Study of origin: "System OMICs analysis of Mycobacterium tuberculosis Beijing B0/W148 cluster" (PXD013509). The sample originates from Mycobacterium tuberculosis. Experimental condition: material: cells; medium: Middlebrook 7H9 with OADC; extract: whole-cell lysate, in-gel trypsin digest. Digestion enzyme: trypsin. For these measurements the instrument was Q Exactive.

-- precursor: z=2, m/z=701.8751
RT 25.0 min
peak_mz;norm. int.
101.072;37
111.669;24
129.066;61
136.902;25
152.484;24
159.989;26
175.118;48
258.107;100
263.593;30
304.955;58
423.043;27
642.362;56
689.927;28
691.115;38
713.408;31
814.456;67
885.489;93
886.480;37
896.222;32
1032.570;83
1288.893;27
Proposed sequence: GAEIFATAGNPAKR, 0.99
Mods: none; Molecular formula: C61H99N19O19; Theoretical neutral mass: 1401.7365 Da; Precursor error: -0.6 ppm; Intensity explained: 61%; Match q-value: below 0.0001; Species: Mycobacterium tuberculosis; Observed mass: 1401.736 Da; Residues whose order the peaks leave open: G1-A2, G9-K13
Interpreted peaks: 101.072 a2; 129.066 b2; 175.118 y1; 258.107 b3; 642.362 y6; 713.408 y7; 814.456 y8; 885.489 y9; 1032.570 y10